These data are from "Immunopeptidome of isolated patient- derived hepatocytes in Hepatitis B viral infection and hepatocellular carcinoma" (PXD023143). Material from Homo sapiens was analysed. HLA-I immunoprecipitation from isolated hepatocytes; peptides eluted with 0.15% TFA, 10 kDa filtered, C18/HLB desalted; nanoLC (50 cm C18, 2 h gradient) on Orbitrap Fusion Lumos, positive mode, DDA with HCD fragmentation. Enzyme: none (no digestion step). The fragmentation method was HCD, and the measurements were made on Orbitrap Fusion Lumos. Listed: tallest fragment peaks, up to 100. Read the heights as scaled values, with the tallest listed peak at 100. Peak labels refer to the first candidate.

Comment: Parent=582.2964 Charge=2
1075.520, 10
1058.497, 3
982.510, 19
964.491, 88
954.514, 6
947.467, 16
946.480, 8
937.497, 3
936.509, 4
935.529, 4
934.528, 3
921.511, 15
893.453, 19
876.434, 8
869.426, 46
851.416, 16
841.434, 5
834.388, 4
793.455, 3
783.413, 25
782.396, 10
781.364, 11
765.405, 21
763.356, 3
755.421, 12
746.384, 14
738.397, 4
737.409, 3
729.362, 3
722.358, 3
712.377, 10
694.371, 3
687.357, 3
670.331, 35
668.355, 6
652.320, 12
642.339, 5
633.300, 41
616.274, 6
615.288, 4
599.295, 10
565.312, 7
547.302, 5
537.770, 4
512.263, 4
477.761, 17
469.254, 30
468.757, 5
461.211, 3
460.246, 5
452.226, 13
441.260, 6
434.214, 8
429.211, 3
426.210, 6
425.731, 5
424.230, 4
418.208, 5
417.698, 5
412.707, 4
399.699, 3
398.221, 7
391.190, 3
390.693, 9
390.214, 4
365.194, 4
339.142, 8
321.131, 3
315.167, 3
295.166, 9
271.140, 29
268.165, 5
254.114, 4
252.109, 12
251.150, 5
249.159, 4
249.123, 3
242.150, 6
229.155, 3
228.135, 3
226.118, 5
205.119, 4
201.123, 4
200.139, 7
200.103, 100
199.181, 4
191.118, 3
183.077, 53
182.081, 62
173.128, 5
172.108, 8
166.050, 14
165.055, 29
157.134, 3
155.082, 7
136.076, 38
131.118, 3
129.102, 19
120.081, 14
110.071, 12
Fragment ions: {"182.08": "y1+", "295.17": "y2+", "633.30": "y5+", "746.38": "y6+", "893.45": "y7+", "964.49": "y8+", "200.10": "b2+", "271.14": "b3+", "418.21": "b4+", "668.36": "b6+", "782.40": "b7+", "869.43": "b8+", "982.51": "b9+", "615.29": "y5-H2O+", "616.27": "y5-NH3+", "729.36": "y6-NH3+", "876.43": "y7-NH3+", "946.48": "y8-H2O+", "947.47": "y8-NH3+", "1075.52": "y9-NH3+", "537.77": "y9-H2O++", "183.08": "b2-NH3+", "254.11": "b3-NH3+", "851.42": "b8-H2O+", "426.21": "b8-H2O++", "172.11": "a2+", "390.21": "a4+", "841.43": "a8+", "954.51": "a9+", "173.13": "internal-SL-CO", "201.12": "internal-SL", "251.15": "internal-IH", "252.11": "internal-HN", "315.17": "internal-NSL", "321.13": "internal-HNS-H2O", "339.14": "internal-HNS", "365.19": "internal-IHN", "398.22": "internal-FIH", "452.23": "internal-IHNS", "469.25": "internal-AFIH", "512.26": "internal-FIHN", "110.07": "H immonium", "120.08": "F immonium", "136.08": "Y immonium"}
Interpretation: AQAFIHNSLY
Confidence: confident, 99%
PTMs: none
Molecular formula: C54H78N14O15
Calculated mass: 1162.5771 Da
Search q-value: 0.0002
Organism: Homo sapiens
Neutral mass: 1162.578 Da